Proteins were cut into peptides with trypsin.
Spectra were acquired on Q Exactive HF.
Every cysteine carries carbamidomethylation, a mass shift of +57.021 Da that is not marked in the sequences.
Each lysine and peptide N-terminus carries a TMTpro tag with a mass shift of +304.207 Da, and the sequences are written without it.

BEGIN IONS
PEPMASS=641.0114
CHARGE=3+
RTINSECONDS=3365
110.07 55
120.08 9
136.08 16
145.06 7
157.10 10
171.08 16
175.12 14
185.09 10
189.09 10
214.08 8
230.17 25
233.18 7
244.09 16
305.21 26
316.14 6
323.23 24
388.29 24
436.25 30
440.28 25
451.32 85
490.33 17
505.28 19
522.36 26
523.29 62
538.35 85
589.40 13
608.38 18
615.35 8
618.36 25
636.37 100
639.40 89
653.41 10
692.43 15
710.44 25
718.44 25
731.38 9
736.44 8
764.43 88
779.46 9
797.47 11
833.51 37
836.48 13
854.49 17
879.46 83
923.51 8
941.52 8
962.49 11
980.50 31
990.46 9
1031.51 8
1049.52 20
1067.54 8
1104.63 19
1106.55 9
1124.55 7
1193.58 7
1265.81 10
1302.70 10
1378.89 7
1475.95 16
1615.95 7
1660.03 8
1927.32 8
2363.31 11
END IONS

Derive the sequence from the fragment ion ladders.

Precursor (3+) at m/z 641.0114: neutral mass 1920.012 Da.

In the y series, reading runs from the C-terminus and begins at water plus a proton (19.018):
y1 451.32: +432.30 = K(+304.21)
y2 538.35: +87.03 = S
y3 639.40: +101.05 = T
y4 710.44: +71.04 = A
y5 797.47: +87.03 = S
y6 854.49: +57.02 = G
y7 941.52: +87.03 = S
MH+ - last y ion: 979.50 = a gap, left open

Reading from the N-terminal end, the b series starts at a proton (1.007):
b1 436.25: +435.24 = M with the terminal +304.21
b2 523.29: +87.04 = S
b3 636.37: +113.08 = L/I
b4 764.43: +128.06 = Q
b5 879.46: +115.03 = D
b6 980.50: +101.04 = T
b7 1067.54: +87.04 = S
b8 1124.55: +57.01 = G

The peptide assignment is MSLQDTSGSATSK, for which the calculated mass is 1920.012 Da. Note that the steps do not separate L from I.

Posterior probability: 99%
Peak labels:
- 451.32: y1 +K
- 538.35: y2 +S
- 639.40: y3 +T
- 710.44: y4 +A
- 797.47: y5 +S
- 854.49: y6 +G
- 941.52: y7 +S
- 436.25: b1 +M
- 523.29: b2 +S
- 636.37: b3 +L
- 764.43: b4 +Q
- 879.46: b5 +D
- 980.50: b6 +T
- 1067.54: b7 +S
- 1124.55: b8 +G
- 692.43: y4-H2O
- 779.46: y5-H2O
- 836.48: y6-H2O
- 923.51: y7-H2O
- 505.28: b2-H2O
- 618.36: b3-H2O
- 962.49: b6-H2O
- 1049.52: b7-H2O
- 1106.55: b8-H2O
- 1193.58: b9-H2O
- 608.38: a3
- 145.06: internal SG
- 171.08: internal TS-H2O
- 189.09: internal TS
- 244.09: internal QD
- 305.21: cleaved tag